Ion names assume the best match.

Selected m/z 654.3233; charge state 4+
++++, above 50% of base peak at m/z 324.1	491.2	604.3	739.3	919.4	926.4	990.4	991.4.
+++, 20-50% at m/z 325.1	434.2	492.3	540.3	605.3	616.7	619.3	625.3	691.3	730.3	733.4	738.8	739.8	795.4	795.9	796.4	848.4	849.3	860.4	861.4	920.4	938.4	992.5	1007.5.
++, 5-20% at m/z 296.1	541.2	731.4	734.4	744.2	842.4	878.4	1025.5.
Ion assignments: 434.2 y3, 491.2 y4, 604.3 y5, 733.4 y6, 848.4 y7, 919.4 y8, 990.4 y9, 616.7 y11(2+), 739.3 y13(2+), 795.9 y14(2+), 324.1 b2, 619.3 b5, 878.4 b8, 1025.5 b9, 1007.5 b9-18, 625.3 b11-18(2+), 739.8 b13-18(2+), 296.1 a2, 492.3 y4+i, 605.3 y5+i, 734.4 y6+i, 920.4 y8+i, 991.4 y9+i
Putative peptide: WHPVVATSFIEDNKAADEIGC[Carbamidomethyl]VR
Confidence in the match: very strong
Other contenders: none
PTMs: carbamidomethylation on C21
Elemental formula: C115H176N32O36S
Calculated mass: 2613.2646 Da
Precursor mass error: -0.2 ppm
Intensity explained: 66%
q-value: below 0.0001
Source protein: Polyketide cyclase/dehydrase (Tery_4407, Q10WH9)
Residues: 30-52
Organism: Trichodesmium erythraeum
Observed mass: 2613.264 Da
Order not fixed by the main ion series: W1-H2, P3-V5, A6-S8, E11-D12, N13-K14, C21-R23

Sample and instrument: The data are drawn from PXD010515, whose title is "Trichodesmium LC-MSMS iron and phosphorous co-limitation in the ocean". Organism: Trichodesmium erythraeum IMS101. Sample conditions: strain: IMS101. Protein digestion was performed with trypsin. The peptides were measured on Orbitrap Fusion. Expect fragment mass errors of up to 0.5 m/z.